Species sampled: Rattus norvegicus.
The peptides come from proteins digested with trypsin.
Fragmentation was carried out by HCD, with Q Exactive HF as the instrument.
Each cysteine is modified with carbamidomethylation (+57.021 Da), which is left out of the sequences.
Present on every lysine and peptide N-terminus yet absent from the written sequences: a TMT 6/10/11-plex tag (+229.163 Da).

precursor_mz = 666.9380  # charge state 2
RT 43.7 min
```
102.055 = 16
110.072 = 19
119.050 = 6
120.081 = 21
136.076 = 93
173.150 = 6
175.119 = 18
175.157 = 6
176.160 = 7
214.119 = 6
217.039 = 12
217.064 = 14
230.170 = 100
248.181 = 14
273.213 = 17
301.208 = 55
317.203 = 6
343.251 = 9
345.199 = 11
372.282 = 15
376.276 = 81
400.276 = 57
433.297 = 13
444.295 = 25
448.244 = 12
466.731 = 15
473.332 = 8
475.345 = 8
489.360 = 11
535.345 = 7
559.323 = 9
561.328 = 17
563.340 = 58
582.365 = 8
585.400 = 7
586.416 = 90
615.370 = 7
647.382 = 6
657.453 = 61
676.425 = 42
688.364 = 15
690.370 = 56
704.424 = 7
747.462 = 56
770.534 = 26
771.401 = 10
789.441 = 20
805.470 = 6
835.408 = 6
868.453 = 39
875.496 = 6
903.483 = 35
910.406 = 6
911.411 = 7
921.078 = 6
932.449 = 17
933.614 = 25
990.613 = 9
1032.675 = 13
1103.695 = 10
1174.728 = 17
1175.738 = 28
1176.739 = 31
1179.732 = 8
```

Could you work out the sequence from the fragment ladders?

The precursor sits at m/z 666.9380 with charge 2+, so the neutral mass is 1331.861 Da.

Series: y; read from: C-terminus; start: water plus a proton (19.018):
y1 376.276: +357.258 = K(+229.16)
y2 489.360: +113.084 = L/I
y3 586.416: +97.056 = P
y4 657.453: +71.037 = A
y5 770.534: +113.081 = L/I
y7 1032.675: +262.141 = a gap that fits V + Y (order open)
Final y -> MH+: 300.19 = A with the terminal +229.16

The b ions, taken from the N-terminus, build up from a proton (1.007):
b1 301.208: +300.201 = A with the terminal +229.16
b2 400.276: +99.068 = V
b3 563.340: +163.064 = Y
b4 676.425: +113.085 = L/I
b5 747.462: +71.037 = A
From: last b ion; to: whole peptide (MH+ - H2O); difference: 567.40 = an open gap

The peptide assignment is AVYIAPLK, for which the calculated mass is 1331.858 Da. Caveat: nothing in these steps tells L from I.

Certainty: very strong, 99%
Fragment assignments: 376.276 [y(1) +K], 489.360 [y(2) +L], 586.416 [y(3) +P], 657.453 [y(4) +A], 770.534 [y(5) +I], 1032.675 [y(7) +VY], 301.208 [b(1) +A], 400.276 [b(2) +V], 563.340 [b(3) +Y], 676.425 [b(4) +I], 747.462 [b(5) +A], 273.213 [a(1)], 372.282 [a(2)], 535.345 [a(3)], 136.076 [imm. Y], 230.170 [tag ion]